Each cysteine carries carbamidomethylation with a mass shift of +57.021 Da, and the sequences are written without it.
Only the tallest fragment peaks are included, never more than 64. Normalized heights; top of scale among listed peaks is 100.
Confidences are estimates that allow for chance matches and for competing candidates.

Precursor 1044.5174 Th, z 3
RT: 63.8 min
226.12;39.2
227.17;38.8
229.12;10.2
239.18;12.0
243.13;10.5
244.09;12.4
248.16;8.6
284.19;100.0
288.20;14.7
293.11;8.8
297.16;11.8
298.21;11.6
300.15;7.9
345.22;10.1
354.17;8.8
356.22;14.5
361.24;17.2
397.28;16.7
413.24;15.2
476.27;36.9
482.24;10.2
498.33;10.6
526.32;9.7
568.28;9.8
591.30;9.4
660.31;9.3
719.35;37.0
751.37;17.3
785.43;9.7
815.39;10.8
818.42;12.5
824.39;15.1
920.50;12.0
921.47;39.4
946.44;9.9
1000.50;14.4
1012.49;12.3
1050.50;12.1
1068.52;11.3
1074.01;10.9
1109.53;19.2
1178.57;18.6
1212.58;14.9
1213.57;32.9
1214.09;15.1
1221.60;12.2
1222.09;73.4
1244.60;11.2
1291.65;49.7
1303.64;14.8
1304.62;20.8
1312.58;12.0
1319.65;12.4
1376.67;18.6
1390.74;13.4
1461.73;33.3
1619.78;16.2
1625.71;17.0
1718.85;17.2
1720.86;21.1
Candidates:
  AVLLEYPQAGQQDVDKGGW[+15.9949]ELVQDDLTK [0.35]
Precursor neutral mass: 3130.530 Da
What each peak is:
mz,ion
248.16,y2
361.24,y3
476.27,y4
591.30,y5
719.35,y6
818.42,y7
1319.65,y11
1376.67,y12
1619.78,y14
1718.85,y15
1074.01,y19++
1109.53,y20++
1222.09,y22++
1303.64,y23++
284.19,b3
397.28,b4
526.32,b5
1244.60,y10-H2O
1213.57,y22-NH3++
498.33,a5
226.12,internal PQ
227.17,internal LL
229.12,internal DL
243.13,internal LE
244.09,internal QD
293.11,internal EY
297.16,internal PQA
354.17,internal PQAG
356.22,internal LLE

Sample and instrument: The sample is from Phaeodactylum tricornutum. Sample conditions: material: cells. Digestion: trypsin. Which instrument? Q Exactive Plus.